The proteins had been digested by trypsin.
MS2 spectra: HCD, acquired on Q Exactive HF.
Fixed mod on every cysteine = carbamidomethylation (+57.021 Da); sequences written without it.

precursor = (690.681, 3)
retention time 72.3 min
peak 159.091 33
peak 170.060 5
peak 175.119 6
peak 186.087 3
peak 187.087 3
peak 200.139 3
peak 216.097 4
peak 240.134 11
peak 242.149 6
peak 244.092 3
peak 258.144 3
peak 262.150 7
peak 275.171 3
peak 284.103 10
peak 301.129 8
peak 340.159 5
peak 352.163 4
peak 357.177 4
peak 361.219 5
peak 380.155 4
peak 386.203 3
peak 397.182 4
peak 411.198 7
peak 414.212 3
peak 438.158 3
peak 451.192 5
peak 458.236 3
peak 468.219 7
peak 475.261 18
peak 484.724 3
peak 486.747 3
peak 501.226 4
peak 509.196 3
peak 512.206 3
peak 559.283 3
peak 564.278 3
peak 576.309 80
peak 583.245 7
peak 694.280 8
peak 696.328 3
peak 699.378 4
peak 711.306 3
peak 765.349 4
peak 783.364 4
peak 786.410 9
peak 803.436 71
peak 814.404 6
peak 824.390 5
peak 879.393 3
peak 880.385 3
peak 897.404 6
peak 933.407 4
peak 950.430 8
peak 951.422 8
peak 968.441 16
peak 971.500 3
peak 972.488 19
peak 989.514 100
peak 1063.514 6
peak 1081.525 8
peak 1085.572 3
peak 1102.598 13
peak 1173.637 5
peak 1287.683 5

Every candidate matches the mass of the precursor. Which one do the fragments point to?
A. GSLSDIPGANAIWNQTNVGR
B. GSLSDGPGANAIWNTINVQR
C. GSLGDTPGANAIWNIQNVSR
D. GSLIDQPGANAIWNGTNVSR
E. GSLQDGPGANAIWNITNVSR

GSLQDGPGANAIWNITNVSR, listed as E. Matching the b and y ions to the spectrum gives 2 for A, 2 for B, 5 for C, 7 for D and 17 for E.

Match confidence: secure, 99%
Labelled peaks:
m/z 159.091: immonium W
m/z 175.119: y(1)
m/z 186.087: int AN
m/z 216.097: int TN
m/z 240.134: b(3)-H2O
m/z 242.149: int LQ
m/z 244.092: int QD
m/z 258.144: b(3)
m/z 262.150: y(2)
m/z 301.129: int WN
m/z 340.159: int PGAN
m/z 357.177: int LQD
m/z 361.219: y(3)
m/z 386.203: b(4)
m/z 411.198: int PGANA
m/z 414.212: int IWN
m/z 458.236: y(4)-NH3
m/z 475.261: y(4)
m/z 486.747: y(8)-NH3²⁺
m/z 501.226: b(5)
m/z 559.283: y(5)-NH3
m/z 576.309: y(5)
m/z 765.349: b(9)-H2O
m/z 783.364: b(9)
m/z 786.410: y(7)-NH3
m/z 803.436: y(7)
m/z 879.393: b(10)-H2O
m/z 880.385: b(10)-NH3
m/z 897.404: b(10)
m/z 950.430: b(11)-H2O
m/z 951.422: b(11)-NH3
m/z 968.441: b(11)
m/z 971.500: y(8)-H2O
m/z 972.488: y(8)-NH3
m/z 989.514: y(8)
m/z 1063.514: b(12)-H2O
m/z 1081.525: b(12)
m/z 1085.572: y(9)-NH3
m/z 1102.598: y(9)
m/z 1173.637: y(10)
m/z 1287.683: y(11)